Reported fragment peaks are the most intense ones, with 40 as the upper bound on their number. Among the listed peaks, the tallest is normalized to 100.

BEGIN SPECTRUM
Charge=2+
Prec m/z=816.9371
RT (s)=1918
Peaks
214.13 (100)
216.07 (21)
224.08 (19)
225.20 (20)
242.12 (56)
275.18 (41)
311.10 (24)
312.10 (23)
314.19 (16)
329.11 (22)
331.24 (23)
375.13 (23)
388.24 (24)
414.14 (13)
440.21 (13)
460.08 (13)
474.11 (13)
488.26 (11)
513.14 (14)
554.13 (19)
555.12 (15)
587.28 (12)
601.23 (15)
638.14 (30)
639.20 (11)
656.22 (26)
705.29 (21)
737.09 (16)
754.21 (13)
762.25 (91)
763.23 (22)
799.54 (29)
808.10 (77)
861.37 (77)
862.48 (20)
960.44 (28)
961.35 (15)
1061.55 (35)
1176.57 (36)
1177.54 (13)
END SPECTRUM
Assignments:
y2+: 275.18
y3+: 388.24
y6+: 705.29
y7+: 762.25
y8+: 861.37
y9+: 960.44
y10+: 1061.55
y11+: 1176.57
b2+: 242.12
b3+: 329.11
b2-H2O+: 224.08
b2-NH3+: 225.20
b3-H2O+: 311.10
b4-NH3+: 440.21
b5-H2O+: 554.13
b6-NH3+: 656.22
a2+: 214.13
prec-H2O++: 808.10
y7+ isotope: 763.23
y8+ isotope: 862.48
y9+ isotope: 961.35
y11+ isotope: 1177.54
Matches: {"QLSQDTVVGGMEIKK": 0.99}
Theoretical neutral mass: 1631.8553 Da
Mass error: +2.7 ppm
Share of listed intensity explained: 72%
Bond coverage: 10 of 14
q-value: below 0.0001
Protein's organism: Bacillus subtilis
Neutral mass: 1631.860 Da

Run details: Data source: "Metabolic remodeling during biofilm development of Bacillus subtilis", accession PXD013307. Organism of origin: Bacillus subtilis subsp. subtilis NCIB 3610 = ATCC 6051 = DSM 10. Recorded for this sample: strain: NCIB 3610; material: pellicle biofilm cells; time: 32 h. Cleavage enzyme: trypsin. MS/MS fragmentation: HCD. Low-resolution MS/MS; allow 0.5 m/z on fragment masses.